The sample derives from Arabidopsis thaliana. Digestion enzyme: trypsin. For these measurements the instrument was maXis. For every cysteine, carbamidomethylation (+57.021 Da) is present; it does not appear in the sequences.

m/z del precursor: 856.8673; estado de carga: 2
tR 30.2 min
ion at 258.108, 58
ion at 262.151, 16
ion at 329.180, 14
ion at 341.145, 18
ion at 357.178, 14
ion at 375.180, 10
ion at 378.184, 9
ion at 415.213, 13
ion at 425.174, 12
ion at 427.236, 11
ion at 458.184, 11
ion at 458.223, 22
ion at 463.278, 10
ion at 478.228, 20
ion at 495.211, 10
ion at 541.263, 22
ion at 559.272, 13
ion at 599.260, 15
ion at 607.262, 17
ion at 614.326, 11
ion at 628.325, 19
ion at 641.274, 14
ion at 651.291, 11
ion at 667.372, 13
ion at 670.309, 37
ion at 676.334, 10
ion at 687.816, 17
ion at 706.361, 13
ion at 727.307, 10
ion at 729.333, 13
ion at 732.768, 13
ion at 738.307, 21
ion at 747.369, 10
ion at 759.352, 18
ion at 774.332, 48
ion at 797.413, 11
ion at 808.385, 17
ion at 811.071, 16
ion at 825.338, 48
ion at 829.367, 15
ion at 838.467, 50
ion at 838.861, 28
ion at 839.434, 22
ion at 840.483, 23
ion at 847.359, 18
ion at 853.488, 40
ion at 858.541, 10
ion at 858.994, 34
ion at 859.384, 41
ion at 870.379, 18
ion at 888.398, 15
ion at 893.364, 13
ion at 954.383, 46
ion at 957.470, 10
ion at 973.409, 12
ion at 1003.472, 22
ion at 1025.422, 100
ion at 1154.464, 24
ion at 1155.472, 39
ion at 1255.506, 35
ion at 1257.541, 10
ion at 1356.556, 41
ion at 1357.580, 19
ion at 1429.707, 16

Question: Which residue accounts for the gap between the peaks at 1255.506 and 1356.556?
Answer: Here the gap is 101.050, a match for threonine (T) with its residue mass of 101.048.

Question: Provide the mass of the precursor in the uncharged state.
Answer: Neutral mass = 2 × (m/z − 1.00728) = 1711.720 Da.

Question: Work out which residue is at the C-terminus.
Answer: Arginine (R).

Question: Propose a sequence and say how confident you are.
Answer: AGEVTTEAESMESESR (confident, 99%)

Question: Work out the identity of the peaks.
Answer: [(262.151, "y2"), (478.228, "y4"), (607.262, "y5"), (738.307, "y6"), (825.338, "y7"), (954.383, "y8"), (1025.422, "y9"), (1154.464, "y10"), (1255.506, "y11"), (1356.556, "y12"), (258.108, "b3"), (357.178, "b4"), (458.223, "b5"), (559.272, "b6"), (759.352, "b8"), (888.398, "b9"), (541.263, "b6-H2O"), (670.309, "b7-H2O"), (870.379, "b9-H2O"), (329.180, "a4")]

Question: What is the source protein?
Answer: (thale cress) hypothetical protein (At3g04470, A0A384KM82), residues 37 to 52.

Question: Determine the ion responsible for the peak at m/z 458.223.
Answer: The ion b5 gives the peak at m/z 458.223; it corresponds to the first 5 residues (AGEVT), charge 1+.

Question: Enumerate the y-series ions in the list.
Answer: y2, y4, y5, y6, y7, y8, y9, y10, y11 and y12.